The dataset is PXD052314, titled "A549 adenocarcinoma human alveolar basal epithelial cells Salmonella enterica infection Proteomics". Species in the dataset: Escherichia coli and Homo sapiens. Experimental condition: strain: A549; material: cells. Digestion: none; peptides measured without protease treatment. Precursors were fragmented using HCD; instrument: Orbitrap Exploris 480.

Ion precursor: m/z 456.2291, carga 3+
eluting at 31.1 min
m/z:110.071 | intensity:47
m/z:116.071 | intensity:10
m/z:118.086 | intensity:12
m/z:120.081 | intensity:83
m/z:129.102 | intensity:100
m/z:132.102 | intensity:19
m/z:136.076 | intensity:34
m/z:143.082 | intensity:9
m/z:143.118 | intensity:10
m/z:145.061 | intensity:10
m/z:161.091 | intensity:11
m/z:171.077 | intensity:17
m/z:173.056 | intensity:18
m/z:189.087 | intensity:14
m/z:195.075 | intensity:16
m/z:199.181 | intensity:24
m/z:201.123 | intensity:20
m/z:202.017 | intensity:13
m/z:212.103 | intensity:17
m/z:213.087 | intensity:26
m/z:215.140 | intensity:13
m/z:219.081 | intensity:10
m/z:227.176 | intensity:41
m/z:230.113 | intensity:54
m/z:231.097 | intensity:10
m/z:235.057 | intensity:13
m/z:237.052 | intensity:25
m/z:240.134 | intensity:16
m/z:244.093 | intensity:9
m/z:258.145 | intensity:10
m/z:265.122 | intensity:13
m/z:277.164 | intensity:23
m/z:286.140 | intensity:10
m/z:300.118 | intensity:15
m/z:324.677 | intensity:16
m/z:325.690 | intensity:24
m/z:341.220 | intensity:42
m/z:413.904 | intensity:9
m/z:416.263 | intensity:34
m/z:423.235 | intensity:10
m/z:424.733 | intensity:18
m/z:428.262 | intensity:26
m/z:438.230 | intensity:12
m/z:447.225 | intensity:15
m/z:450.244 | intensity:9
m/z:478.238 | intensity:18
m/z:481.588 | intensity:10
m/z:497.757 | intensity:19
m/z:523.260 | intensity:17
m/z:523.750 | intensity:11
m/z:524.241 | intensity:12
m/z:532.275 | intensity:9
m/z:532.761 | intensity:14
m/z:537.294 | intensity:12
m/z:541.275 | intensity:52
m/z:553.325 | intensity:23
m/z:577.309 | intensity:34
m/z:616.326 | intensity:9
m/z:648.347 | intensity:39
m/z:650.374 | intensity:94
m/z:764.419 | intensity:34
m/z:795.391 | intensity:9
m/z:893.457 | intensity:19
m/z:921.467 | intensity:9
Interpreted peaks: y_1 = 132.102, y_4 = 416.263, y_5 = 553.325, y_5²⁺ = 277.164, y_6 = 650.374, y_6²⁺ = 325.690, y_7 = 764.419, y_8 = 893.457, y_9²⁺ = 497.757, y_10²⁺ = 541.275, b_2 = 173.056, b_3 = 286.140, y_8-H2O²⁺ = 438.230, y_10-NH3²⁺ = 532.761, a_2 = 145.061, a_3 = 258.145, H immonium = 110.071
Putative IDs:
1) DGLSTENPHGARL (99%)
Formula: C56H91N19O21
Precursor error: +1.3 ppm
Explained intensity: 32%
Bonds covered: 9 of 12
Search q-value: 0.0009
Protein: Tetratricopeptide repeat protein 4 (TTC4, O95801)
Location: 254-266
Species: Homo sapiens
Precursor neutral mass: 1365.665 Da
Residues the ladder does not order: D1-G2, G10-R12